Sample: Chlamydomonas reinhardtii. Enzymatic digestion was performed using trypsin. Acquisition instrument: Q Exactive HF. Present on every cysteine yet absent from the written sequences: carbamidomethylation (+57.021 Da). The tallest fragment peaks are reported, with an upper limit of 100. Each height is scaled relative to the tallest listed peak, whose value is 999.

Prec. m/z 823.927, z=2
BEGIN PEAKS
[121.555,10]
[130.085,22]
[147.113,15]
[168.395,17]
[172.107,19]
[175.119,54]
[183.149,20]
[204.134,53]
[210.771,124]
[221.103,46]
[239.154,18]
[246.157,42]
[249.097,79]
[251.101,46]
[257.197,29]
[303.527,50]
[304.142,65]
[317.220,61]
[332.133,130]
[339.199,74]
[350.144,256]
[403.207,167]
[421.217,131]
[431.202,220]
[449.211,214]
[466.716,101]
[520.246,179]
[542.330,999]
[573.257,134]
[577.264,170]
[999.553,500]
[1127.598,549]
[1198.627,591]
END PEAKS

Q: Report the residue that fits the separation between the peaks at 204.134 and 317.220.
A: Measured gap 113.086 versus residue mass 113.084: a match to leucine or isoleucine (L/I).

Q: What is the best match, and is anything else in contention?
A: [-17.0265]-QHTVAGASLEQPGALGK, probability 99%

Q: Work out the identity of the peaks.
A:
130.085 y1-NH3
147.113 y1
204.134 y2
221.103 a2
249.097 b2
317.220 y3
332.133 b3-H2O
339.199 internal-PGAL
350.144 b3
421.217 a4
431.202 b4-H2O
449.211 b4
520.246 b5
542.330 y6
577.264 b6
999.553 y10
1127.598 y12
1198.627 y13

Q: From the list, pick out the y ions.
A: y1, y2, y3, y6, y10, y12 and y13.

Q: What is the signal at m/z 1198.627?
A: You are looking at y13 at m/z 1198.627, which corresponds to the last 13 residues (AGASLEQPGALGK), charge 1+.

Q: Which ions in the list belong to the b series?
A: b2, b3, b4, b5 and b6.